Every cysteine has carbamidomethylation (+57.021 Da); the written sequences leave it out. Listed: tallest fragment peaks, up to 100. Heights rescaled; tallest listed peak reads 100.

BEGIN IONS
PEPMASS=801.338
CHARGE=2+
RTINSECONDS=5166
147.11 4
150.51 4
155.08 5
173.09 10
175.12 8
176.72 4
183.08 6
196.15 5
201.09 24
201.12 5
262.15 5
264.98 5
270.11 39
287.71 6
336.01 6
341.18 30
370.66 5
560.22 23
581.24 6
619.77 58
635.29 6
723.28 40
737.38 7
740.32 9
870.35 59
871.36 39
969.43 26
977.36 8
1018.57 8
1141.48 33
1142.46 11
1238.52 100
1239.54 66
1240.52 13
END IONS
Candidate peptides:
* EAYPGDVFYCHSR[+0.9840] | possible
Precursor neutral mass: 1600.661 Da
Interpreted peaks:
- 155.08: int PG
- 173.09: a_2+
- 183.08: b_2-H2O+
- 201.09: b_2+
- 270.11: int PGD
- 560.22: y_4+
- 619.77: y_10++
- 723.28: y_5+
- 870.35: y_6+
- 969.43: y_7+
- 1141.48: y_9+
- 1238.52: y_10+

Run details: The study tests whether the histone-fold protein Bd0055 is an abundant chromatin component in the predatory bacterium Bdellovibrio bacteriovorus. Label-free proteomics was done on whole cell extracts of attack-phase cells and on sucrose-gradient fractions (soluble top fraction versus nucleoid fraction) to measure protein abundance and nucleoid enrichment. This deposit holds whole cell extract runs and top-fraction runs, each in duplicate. Conditions of this sample: organism: Bdellovibrio bacteriovorus; material: cells; extract: whole cell extract; method: Q Exactive, HCD, 120 min gradient. Digest: trypsin. Fragment ions were generated by HCD.